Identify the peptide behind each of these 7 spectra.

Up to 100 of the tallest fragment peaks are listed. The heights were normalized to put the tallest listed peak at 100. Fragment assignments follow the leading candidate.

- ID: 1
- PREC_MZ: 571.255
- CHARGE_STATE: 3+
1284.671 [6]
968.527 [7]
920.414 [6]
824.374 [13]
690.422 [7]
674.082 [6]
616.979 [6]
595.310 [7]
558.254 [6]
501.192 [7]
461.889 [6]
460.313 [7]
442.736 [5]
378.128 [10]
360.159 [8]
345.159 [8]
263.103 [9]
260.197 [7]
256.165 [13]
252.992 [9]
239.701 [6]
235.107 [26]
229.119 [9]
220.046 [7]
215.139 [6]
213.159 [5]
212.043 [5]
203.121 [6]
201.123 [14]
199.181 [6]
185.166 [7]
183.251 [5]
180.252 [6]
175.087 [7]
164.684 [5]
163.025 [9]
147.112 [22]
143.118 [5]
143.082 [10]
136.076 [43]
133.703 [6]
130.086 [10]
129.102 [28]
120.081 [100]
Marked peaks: 147.112 is y1 +K, 260.197 is y2 +I, 595.310 is y5 +GDY, 824.374 is y7 +ND, 263.103 is b2 +DF, 378.128 is b3 +D, 129.102 is y1-H2O, 130.086 is y1-NH3, 235.107 is a2, 201.123 is internal LS, 229.119 is internal DL, 120.081 is imm F, 136.076 is imm Y
Best candidate: DFDLSYFNDGDYIK
Estimated confidence: good, 90%
Chemical formula: C79H106N16O27 | Monoisotopic mass: 1710.7413 Da | Cleavages seen: 6 of 13 | Measured neutral mass: 1710.743 Da

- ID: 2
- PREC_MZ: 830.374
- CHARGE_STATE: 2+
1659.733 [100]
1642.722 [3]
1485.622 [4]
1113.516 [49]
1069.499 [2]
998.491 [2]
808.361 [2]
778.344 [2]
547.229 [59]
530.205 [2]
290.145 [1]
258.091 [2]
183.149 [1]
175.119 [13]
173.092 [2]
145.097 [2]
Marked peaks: 175.119 is y1 +R, 290.145 is y2 +D, 547.229 is y4 +PC[Carbamidomethyl], 173.092 is b2 +TA, 998.491 is b9, 1113.516 is b10 +D, 1485.622 is b13 +PC[Carbamidomethyl]D, 530.205 is y4-NH3, 145.097 is a2, 1659.733 is prec, 258.091 is internal PC[Carbamidomethyl]
Best candidate: TASPIRENEDPC[Carbamidomethyl]DR
Estimated confidence: good, 90%
Chemical formula: C65H106N22O27S | Monoisotopic mass: 1658.7318 Da | Cleavages seen: 5 of 13 | Measured neutral mass: 1658.733 Da

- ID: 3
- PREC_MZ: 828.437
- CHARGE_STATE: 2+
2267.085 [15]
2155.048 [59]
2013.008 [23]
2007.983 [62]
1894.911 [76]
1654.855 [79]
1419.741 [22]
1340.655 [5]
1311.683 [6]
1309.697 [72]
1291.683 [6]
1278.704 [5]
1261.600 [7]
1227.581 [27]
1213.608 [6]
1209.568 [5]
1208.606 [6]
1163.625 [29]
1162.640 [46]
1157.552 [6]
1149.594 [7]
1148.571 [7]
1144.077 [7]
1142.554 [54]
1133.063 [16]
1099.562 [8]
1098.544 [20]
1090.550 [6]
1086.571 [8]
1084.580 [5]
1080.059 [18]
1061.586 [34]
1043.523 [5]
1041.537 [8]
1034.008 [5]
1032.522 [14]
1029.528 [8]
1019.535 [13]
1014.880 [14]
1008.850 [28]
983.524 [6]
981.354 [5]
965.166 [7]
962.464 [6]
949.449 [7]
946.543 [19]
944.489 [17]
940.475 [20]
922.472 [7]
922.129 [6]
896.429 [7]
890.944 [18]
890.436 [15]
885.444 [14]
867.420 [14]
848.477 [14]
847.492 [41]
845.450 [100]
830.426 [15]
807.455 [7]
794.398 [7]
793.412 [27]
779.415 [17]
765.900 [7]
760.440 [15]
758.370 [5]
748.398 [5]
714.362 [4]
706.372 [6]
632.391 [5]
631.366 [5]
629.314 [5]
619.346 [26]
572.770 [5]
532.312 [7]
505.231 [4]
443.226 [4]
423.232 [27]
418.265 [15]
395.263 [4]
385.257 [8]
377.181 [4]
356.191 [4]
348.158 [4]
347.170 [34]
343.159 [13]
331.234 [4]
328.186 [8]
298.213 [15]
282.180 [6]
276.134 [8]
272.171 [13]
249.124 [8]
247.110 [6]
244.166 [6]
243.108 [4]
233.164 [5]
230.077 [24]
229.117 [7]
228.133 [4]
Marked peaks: 331.234 is y3 +AIK, 418.265 is y4 +S, 632.391 is y6 +TL, 847.492 is y8 +SQ, 946.543 is y9 +V, 1061.586 is y10 +D, 1162.640 is y11 +T, 1309.697 is y12 +F, 347.170 is b3 +AFQ, 896.429 is b8, 1291.683 is y12-H2O, 1419.741 is y13-H2O
Best candidate: AFQFTDVSQTLSAIK
Estimated confidence: firm, 99%
Chemical formula: C75H118N18O24 | Monoisotopic mass: 1654.8566 Da | Cleavages seen: 9 of 14 | Measured neutral mass: 1654.859 Da

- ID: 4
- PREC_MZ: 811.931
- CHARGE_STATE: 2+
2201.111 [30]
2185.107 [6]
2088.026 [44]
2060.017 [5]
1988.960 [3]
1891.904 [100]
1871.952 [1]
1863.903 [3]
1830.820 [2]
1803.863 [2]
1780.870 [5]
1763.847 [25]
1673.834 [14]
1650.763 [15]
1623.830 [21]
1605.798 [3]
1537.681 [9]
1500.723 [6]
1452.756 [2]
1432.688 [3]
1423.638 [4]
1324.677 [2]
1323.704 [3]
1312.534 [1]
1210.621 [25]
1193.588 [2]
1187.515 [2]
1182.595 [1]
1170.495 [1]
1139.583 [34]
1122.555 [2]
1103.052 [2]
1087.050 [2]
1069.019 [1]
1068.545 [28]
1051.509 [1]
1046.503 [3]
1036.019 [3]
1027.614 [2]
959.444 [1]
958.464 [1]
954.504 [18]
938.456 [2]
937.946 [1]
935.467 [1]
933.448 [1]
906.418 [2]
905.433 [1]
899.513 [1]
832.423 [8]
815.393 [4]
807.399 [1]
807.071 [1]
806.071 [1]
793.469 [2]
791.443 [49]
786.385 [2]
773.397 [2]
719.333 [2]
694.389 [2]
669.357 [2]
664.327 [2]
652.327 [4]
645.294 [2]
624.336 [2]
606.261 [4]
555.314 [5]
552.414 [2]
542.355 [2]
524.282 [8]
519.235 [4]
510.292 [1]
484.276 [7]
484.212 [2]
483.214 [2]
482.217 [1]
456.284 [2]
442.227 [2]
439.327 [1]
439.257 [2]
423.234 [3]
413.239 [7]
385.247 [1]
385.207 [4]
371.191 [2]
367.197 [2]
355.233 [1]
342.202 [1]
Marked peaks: 423.234 is y3 +FTR, 524.282 is y4 +T, 694.389 is y6 +GI, 791.443 is y7 +P, 954.504 is y8 +Y, 1068.545 is y9 +N, 1139.583 is y10 +A, 1210.621 is y11 +A, 1323.704 is y12 +L, 1452.756 is y13 +E, 413.239 is b4, 484.276 is b5 +A, 555.314 is b6 +A, 669.357 is b7 +N, 832.423 is b8 +Y, 1122.555 is y10-NH3, 1193.588 is y11-NH3, 652.327 is b7-NH3, 815.393 is b8-NH3, 385.247 is a4, 456.284 is a5, 342.202 is internal VEL, 385.207 is internal ELAA
Best candidate: AVELAANYPGITFTR
Estimated confidence: firm, 99%
Chemical formula: C74H115N19O22 | Monoisotopic mass: 1621.8464 Da | Cleavages seen: 10 of 14 | Measured neutral mass: 1621.847 Da

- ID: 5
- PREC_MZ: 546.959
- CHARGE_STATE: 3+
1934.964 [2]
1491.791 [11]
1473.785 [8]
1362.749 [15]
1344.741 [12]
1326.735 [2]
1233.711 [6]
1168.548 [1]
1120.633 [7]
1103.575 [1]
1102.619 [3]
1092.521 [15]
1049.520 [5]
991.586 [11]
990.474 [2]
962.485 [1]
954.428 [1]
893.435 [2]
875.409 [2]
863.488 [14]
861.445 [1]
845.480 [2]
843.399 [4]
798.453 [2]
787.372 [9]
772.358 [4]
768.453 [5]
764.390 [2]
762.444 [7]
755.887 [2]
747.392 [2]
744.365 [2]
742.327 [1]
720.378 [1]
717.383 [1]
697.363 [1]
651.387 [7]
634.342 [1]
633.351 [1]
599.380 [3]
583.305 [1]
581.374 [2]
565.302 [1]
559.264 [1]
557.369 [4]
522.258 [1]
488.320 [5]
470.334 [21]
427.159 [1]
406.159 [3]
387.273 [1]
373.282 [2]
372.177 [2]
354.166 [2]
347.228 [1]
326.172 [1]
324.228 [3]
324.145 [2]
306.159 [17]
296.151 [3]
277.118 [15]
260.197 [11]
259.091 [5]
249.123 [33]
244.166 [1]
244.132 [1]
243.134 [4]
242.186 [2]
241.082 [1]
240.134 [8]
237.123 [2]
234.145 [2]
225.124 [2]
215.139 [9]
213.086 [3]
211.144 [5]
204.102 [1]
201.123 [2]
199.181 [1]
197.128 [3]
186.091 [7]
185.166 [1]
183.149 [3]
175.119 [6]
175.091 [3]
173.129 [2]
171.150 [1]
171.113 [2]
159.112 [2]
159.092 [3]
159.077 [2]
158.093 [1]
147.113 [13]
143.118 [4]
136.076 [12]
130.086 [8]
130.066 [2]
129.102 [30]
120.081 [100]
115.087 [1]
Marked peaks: 147.113 is y1 +K, 260.197 is y2 +L, 373.282 is y3 +L, 470.334 is y4 +P, 599.380 is y5 +E, 762.444 is y6 +Y, 863.488 is y7 +T, 991.586 is y8 +K, 1120.633 is y9 +E, 1233.711 is y10 +L, 1362.749 is y11 +E, 1491.791 is y12 +E, 277.118 is b2 +FE, 406.159 is b3 +E, 129.102 is y1-H2O, 130.086 is y1-NH3, 242.186 is y2-H2O, 581.374 is y5-H2O, 845.480 is y7-H2O, 1102.619 is y9-H2O, 1344.741 is y11-H2O, 1473.785 is y12-H2O, 249.123 is a2, 183.149 is internal PL-CO, 211.144 is internal PL, 215.139 is internal EL-CO, 225.124 is internal EL-H2O, 241.082 is internal EE-H2O, 243.134 is internal EL, 259.091 is internal EE, 324.228 is internal PLL, 354.166 is internal EEL-H2O, 372.177 is internal EEL, 522.258 is internal EKTY, 120.081 is imm F, 136.076 is imm Y
Best candidate: FEELEKTYEPLLK
Estimated confidence: firm, 99%
Chemical formula: C77H119N15O24 | Monoisotopic mass: 1637.8552 Da | Cleavages seen: 12 of 12 | Measured neutral mass: 1637.855 Da

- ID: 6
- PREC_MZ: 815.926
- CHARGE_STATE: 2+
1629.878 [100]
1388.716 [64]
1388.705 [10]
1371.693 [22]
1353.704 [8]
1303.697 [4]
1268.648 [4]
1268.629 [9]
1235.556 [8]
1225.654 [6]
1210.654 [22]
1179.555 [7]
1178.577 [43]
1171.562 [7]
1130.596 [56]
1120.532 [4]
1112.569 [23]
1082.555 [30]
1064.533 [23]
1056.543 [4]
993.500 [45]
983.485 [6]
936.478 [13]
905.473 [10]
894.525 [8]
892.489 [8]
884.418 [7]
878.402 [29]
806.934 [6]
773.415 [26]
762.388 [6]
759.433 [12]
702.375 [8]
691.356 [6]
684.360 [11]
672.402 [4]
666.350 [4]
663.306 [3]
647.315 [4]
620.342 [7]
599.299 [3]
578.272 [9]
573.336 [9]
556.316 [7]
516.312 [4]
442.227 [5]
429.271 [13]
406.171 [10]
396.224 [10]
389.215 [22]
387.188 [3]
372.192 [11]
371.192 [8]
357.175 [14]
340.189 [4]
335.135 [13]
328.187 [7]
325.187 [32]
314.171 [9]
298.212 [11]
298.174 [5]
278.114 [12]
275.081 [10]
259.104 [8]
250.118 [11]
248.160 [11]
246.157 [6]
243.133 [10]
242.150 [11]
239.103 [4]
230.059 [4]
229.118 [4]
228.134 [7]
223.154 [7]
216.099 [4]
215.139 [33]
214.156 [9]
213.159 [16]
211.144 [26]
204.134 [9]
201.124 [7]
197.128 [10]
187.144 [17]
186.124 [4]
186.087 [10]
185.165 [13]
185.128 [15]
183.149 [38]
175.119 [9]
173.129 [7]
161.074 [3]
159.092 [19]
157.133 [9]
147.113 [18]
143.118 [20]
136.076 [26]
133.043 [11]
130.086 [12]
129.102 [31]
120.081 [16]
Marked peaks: 147.113 is y1 +K, 204.134 is y2 +G, 389.215 is y4 +NA, 573.336 is y6 +AI, 702.375 is y7 +E, 773.415 is y8 +A, 936.478 is y9 +Y, 993.500 is y10 +G, 1064.533 is y11 +A, 1178.577 is y12 +N, 1388.716 is y14 +PL, 243.133 is b2 +EL, 340.189 is b3 +P, 129.102 is y1-H2O, 130.086 is y1-NH3, 186.124 is y2-H2O, 372.192 is y4-NH3, 1371.693 is y14-NH3, 620.342 is b6-H2O, 215.139 is a2, 314.171 is internal EAI, 325.187 is internal PLN, 396.224 is internal PLNA, 406.171 is internal NAGY, 136.076 is imm Y
Best candidate: ELPLNAGYAEAINAGK
Estimated confidence: firm, 99%
Chemical formula: C72H115N19O24 | Monoisotopic mass: 1629.8362 Da | Cleavages seen: 12 of 15 | Measured neutral mass: 1629.837 Da

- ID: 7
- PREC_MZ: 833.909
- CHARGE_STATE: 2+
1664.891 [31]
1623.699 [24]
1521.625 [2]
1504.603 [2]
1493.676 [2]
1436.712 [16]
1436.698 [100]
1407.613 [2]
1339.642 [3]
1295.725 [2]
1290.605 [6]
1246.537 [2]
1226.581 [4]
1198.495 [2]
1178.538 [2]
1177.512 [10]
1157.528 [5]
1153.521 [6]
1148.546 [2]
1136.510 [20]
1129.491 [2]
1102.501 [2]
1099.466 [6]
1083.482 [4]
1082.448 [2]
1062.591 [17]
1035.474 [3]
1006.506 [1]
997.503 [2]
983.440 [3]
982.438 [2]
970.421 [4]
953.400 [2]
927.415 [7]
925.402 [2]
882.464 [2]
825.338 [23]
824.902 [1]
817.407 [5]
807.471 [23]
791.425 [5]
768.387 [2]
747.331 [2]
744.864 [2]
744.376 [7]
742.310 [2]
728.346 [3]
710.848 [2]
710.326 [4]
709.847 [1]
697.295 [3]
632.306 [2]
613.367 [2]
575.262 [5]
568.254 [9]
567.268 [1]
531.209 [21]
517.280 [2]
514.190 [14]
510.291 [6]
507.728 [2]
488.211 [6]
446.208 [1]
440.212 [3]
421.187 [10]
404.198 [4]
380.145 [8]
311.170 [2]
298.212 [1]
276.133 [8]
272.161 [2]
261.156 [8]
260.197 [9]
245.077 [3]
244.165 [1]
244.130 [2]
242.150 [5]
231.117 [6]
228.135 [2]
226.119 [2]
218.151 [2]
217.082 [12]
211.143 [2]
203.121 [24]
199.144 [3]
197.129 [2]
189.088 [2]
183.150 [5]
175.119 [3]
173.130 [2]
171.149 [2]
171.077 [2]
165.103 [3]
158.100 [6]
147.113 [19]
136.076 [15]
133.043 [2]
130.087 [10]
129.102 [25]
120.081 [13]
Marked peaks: 147.113 is y1 +K, 260.197 is y2 +L, 510.291 is y4 +SY, 882.464 is y7 +RTD, 997.503 is y8 +D, 1226.581 is y10 +ND, 1339.642 is y11 +L, 1436.698 is y12 +P, 768.387 is y13^2 +V, 231.117 is b2 +MV, 1157.528 is b10, 1407.613 is b12 +SY, 129.102 is y1-H2O, 130.087 is y1-NH3, 709.847 is y12-H2O^2, 203.121 is a2, 824.902 is prec-H2O^2, 440.212 is internal PLND, 488.211 is internal DDRT, 136.076 is imm Y
Best candidate: MVPLNDDRTDSYLK
Estimated confidence: firm, 99%
Chemical formula: C71H115N19O25S | Monoisotopic mass: 1665.8032 Da | Cleavages seen: 9 of 13 | Measured neutral mass: 1665.803 Da

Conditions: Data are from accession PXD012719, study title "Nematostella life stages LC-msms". Sample species: Nematostella vectensis. The peptides result from digestion with trypsin. MS used: Q Exactive. The peak lists were processed by MaxQuant, which moves fragments of known charge to their 1+ m/z.